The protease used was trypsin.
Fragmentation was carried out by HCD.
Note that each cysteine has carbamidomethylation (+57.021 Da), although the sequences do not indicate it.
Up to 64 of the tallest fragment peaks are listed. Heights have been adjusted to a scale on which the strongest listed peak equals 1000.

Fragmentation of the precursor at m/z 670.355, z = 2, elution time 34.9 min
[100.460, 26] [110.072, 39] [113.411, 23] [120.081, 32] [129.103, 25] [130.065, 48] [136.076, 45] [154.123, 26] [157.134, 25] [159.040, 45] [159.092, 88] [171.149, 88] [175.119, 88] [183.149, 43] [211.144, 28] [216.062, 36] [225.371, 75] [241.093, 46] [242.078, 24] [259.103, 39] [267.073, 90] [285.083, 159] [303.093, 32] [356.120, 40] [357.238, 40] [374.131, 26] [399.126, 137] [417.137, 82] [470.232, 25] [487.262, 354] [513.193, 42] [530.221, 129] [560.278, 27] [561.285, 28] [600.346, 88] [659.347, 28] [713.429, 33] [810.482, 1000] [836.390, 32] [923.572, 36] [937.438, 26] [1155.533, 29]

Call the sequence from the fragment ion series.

A neutral mass of 1338.695 Da follows from the precursor at m/z 670.355 with charge 2+.

Take water plus a proton (19.018) as the start and read the y series from the C-terminus:
y1 175.119: +156.101 = R
y(n) 487.262: +312.143 = residues not identified by this step
y(n) 600.346: +113.084 = L/I
y(n) 713.429: +113.083 = L/I
y(n) 810.482: +97.053 = P
y(n) 923.572: +113.090 = L/I
End of the y ladder to MH+: 416.13 = residues not identified by this step

b series (read from the N-terminus; start 1.007, a proton):
b1 159.040: +158.033 = D with the terminal +43.01
b2 216.062: +57.022 = G
b3 303.093: +87.031 = S
b4 417.137: +114.044 = N
b5 530.221: +113.084 = L/I

Together the steps give (carb)-DGSNLPLL<gap 312.143>R, with each open stretch written as its mass. L is written for L/I.

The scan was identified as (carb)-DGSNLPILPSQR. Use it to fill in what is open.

PSQ weighs 312.143, for the gap of 312.143.
Its calculated mass is 1338.689 Da, and the precursor gives 1338.695.

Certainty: fairly confident
Fragment ions:
810.482 → y7
487.262 → y4
285.083 → b3-H2O
399.126 → b4-H2O
530.221 → b5
175.119 → y1
600.346 → y5
417.137 → b4
241.093 → internal-GSN-H2O
159.040 → b1
183.149 → internal-LP-CO
513.193 → b5-NH3
259.103 → internal-GSN
216.062 → b2
923.572 → y8
713.429 → y6
303.093 → b3
211.144 → internal-LP
470.232 → y4-NH3